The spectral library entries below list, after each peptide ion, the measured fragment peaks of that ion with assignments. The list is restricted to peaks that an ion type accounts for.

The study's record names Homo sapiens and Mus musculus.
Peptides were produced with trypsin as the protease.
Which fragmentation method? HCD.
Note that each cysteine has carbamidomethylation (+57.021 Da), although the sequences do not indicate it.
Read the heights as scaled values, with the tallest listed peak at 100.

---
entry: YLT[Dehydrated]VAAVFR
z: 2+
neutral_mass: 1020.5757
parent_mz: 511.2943
Mz: [563.330, 136.075, 858.519, 429.761, 492.293, 183.113, 120.081, 175.119, 155.117, 662.398, 421.256, 305.162, 373.225, 197.128, 277.154]
rel: [100, 75, 28, 28, 26, 24, 22, 21, 20, 16, 15, 8, 6, 5, 5]
assignment: ["y5", "Imm-Y", "y8", "y8 2+", "y4", "internal-T[Dehydrated]V", "Imm-F", "y1", "internal-T[Dehydrated]V-CO", "y6", "y3", "y2-NH3", "y7 2+", "internal-LT[Dehydrated]", "b2"]
Confidence: 0.90

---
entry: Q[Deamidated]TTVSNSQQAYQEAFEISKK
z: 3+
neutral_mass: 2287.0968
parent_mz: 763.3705
Mz: [929.451, 1242.636, 1313.668, 1079.572, 951.513, 314.134, 920.940, 136.075, 173.128, 822.471, 362.239, 213.087, 203.103, 828.916, 885.938, 129.102, 1441.731, 751.438, 1029.506, 978.989, 475.323, 413.202, 776.886, 231.097, 147.112, 202.082, 920.453, 877.429, 201.123, 332.144]
rel: [100, 53, 50, 43, 42, 41, 33, 33, 30, 30, 30, 28, 24, 23, 22, 22, 22, 21, 20, 19, 19, 17, 16, 14, 14, 12, 12, 12, 12, 11]
assignment: ["y16 2+", "y10", "y11", "y9", "y8", "b3-H2O", "y16-NH3 2+", "Imm-Y", "internal-TV-CO", "y7", "y3", "b2-H2O", "a2", "y14 2+", "y15 2+", "y1-H2O", "y12", "y6", "y18 2+", "y17 2+", "y4", "b4-H2O", "y13-NH3 2+", "b2", "y1", "internal-SN", "y16-H2O 2+", "y15-NH3 2+", "internal-TV", "b3"]
Confidence: 0.99

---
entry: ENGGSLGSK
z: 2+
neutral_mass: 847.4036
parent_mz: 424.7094
Mz: [291.166, 605.324, 226.082, 491.281, 147.113, 404.252, 129.102, 234.144, 548.304, 130.086, 719.367, 702.341, 273.157]
rel: [100, 88, 54, 43, 38, 38, 28, 27, 25, 21, 15, 12, 9]
assignment: ["y3", "y7", "b2-H2O", "y5", "y1", "y4", "y1-H2O", "y2", "y6", "y1-NH3", "y8", "y8-NH3", "y3-H2O"]
Confidence: 0.99